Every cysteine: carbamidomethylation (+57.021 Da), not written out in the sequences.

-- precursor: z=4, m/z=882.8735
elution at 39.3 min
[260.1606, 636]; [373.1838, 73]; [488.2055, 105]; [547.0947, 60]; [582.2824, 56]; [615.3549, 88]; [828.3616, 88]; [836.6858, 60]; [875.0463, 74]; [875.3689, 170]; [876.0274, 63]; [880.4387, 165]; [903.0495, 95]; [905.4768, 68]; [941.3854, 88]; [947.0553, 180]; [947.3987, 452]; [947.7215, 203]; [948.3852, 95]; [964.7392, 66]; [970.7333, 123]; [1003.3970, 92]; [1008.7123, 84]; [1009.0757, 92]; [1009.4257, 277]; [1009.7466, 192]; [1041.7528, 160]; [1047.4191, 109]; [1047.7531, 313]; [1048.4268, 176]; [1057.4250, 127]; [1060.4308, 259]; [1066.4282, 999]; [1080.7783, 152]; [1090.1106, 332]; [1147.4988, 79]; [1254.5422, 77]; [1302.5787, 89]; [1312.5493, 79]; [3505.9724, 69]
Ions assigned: y2 +LQ (260.1606), b3 +TRD (373.1838), b4 +D (488.2055), b12 (1302.5787), b15++ +HSE (828.3616), b22++ (1254.5422), b22+++ (836.6858), b23+++ +D (875.0463), b25+++ +TD (947.0553), b26+++ +A (970.7333), b27+++ +D (1009.0757), b28+++ +D (1047.4191), b29+++ +G (1066.4282), b30+++ +A (1090.1106), y10-NH3 (1003.3970), b17-H2O++ (948.3852), b28+++ isotope (1047.7531)
Candidate sequences: {"TRDDGDEEGLLTHSEEELEHSQDTDADDGALQ as its M+1 isotope": 0.70, "TRDDGDEEGLLTHSEEELEHSQ[Deamidated]DTDADDGALQ": 0.10}
The 1 Da shift has two readings: isotope or deamidation.

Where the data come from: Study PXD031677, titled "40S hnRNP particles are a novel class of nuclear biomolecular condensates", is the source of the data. Organism(s): Homo sapiens. Enzymatic digestion was performed using trypsin.